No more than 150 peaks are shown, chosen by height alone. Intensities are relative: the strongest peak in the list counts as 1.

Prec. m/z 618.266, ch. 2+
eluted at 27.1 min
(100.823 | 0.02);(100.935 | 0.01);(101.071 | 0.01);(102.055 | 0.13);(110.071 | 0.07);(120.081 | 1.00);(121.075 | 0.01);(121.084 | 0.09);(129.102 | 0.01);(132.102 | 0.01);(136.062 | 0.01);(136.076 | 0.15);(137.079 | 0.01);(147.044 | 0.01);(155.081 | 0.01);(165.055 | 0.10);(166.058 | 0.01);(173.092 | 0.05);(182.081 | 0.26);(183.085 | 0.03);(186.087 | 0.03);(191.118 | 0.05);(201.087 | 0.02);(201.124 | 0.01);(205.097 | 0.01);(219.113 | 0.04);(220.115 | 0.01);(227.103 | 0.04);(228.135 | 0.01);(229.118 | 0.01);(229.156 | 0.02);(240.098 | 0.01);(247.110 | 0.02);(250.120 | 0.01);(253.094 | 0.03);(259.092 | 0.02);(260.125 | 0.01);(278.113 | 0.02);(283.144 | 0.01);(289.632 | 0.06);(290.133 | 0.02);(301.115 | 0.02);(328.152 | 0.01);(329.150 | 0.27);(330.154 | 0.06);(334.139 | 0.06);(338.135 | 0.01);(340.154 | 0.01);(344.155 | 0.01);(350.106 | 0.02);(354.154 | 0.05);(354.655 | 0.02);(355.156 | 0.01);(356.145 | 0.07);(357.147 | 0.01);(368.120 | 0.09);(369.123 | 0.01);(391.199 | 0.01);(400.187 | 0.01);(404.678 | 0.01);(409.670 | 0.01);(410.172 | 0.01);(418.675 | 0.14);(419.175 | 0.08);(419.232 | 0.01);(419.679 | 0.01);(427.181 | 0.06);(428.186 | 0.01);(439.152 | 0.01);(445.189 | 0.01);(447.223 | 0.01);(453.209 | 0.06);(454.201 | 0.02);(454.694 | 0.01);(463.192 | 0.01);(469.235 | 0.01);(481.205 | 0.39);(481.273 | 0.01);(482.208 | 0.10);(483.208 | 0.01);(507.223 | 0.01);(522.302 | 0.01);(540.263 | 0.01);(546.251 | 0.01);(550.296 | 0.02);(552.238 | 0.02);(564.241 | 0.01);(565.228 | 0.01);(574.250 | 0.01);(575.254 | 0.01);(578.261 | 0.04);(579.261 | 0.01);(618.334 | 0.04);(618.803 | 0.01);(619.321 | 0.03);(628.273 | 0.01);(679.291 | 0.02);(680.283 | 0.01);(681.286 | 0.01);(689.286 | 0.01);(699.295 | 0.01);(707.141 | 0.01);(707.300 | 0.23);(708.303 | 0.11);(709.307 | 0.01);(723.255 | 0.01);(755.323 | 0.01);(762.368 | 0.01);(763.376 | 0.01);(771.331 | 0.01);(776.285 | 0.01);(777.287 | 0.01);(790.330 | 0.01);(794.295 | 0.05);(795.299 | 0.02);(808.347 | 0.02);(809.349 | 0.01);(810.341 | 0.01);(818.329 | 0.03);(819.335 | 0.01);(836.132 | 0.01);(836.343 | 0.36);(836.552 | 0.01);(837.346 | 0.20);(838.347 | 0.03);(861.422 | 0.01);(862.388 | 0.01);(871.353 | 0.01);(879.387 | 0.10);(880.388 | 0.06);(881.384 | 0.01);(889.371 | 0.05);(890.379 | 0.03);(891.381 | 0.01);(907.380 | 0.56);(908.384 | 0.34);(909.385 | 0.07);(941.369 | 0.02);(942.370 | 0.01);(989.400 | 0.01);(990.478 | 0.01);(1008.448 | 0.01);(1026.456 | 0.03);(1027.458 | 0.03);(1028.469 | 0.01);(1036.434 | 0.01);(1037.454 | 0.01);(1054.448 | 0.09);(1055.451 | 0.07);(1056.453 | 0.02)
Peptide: HDDLPEEAFY (high, 99%)
Calculated monoisotopic mass: 1234.5142 Da | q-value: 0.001 | Observed mass: 1234.517 Da | Peptide ends: one end was not made by the enzyme | Order not fixed by the main ion series: H1-D2
Fragment assignments: immonium F (120.081), b8 (907.380), b4 (481.205), b7 (836.343), b8 M+1 (908.384), y2 (329.150), y1 (182.081), b6 (707.300), b7 M+1 (837.346), immonium Y (136.076), b7 2+ (418.675), immonium E (102.055), b6 M+1 (708.303), a8 (879.387), b4 M+1 (482.208), b9 (1054.448), b3 (368.120), immonium F M+1 (121.084), b7 2+ M+1 (419.175), immonium H (110.071), b9 M+1 (1055.451), int PEE (356.145), b8 M+2 (909.385), a8 M+1 (880.388), int PEEA (427.181), b5 2+ (289.632), y2 M+1 (330.154), a4 (453.209), int AF-CO (191.118), b8-H2O (889.371), b6 2+ (354.154), int EA-CO (173.092), b5 (578.261), int PE (227.103), int AF (219.113), b7 M+2 (838.347), b2 (253.094), b8-H2O M+1 (890.379), y1 M+1 (183.085), b7-H2O (818.329), a9 (1026.456), a9 M+1 (1027.458), a7 (808.347), int EE (259.092), b6 2+ M+1 (354.655), b3-H2O (350.106), b5 2+ M+1 (290.133), int EA (201.087), b9 M+2 (1056.453), int DL-CO (201.124), int PEE-H2O (338.135), b9-H2O (1036.434), b3 M+1 (369.123), b7-H2O M+1 (819.335), a7 M+1 (809.349), b7 2+ M+2 (419.679), int PEE M+1 (357.147), b7-H2O 2+ (409.670), int DL (229.118), immonium Y M+1 (137.079), int PEEA M+1 (428.186), b6 M+2 (709.307), b4-H2O (463.192), b7-H2O 2+ M+1 (410.172), a8 M+2 (881.384), b6-H2O (689.286), y6 (755.323), int PEEAF (574.250), b4 M+2 (483.208), a9 M+2 (1028.469), b5 M+1 (579.261), b8-H2O 2+ (445.189), int AF M+1 (220.115), int PEEAF M+1 (575.254), b8-H2O M+2 (891.381), y3 (400.187), b6 2+ M+2 (355.156)

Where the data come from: Sample conditions: organism: Desulfofundulus kuznetsovii; strain: TPOSR; material: cells; genotype: wild type; treatment: electron donor: lactate (control); dose: 20 mM; time: mid-exponential phase; setting: 55 °C. Digestion enzyme: trypsin. Peptides were fragmented with HCD and the spectra were recorded on Orbitrap Exploris 480.